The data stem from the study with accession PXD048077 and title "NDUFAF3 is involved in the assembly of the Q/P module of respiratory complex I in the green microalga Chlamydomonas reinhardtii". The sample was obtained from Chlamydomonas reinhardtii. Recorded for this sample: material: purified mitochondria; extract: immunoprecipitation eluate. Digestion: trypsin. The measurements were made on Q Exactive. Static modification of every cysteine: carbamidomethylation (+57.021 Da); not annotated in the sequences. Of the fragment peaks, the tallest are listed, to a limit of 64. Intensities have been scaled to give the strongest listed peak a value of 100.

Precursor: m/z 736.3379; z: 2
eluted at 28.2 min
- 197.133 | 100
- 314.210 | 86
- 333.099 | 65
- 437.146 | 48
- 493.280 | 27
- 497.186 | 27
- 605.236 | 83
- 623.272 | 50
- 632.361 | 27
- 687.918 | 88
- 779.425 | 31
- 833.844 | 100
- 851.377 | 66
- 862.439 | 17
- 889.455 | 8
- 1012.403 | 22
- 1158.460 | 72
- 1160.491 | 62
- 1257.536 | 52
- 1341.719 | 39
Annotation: 851.377 is y7 | 1158.460 is y9 | 1257.536 is y10 | 314.210 is b3
Top candidate: TLVFCNTVDSCR
Probability correct: 0.90
Modified residues: only the fixed ones
Theoretical neutral mass: 1470.6595 Da
Mass error: +1.2 ppm
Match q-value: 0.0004
Taxon: Chlamydomonas reinhardtii
Measured neutral mass: 1470.661 Da
Order not fixed by the main ion series: T1-L2, F4-C5, N6-R12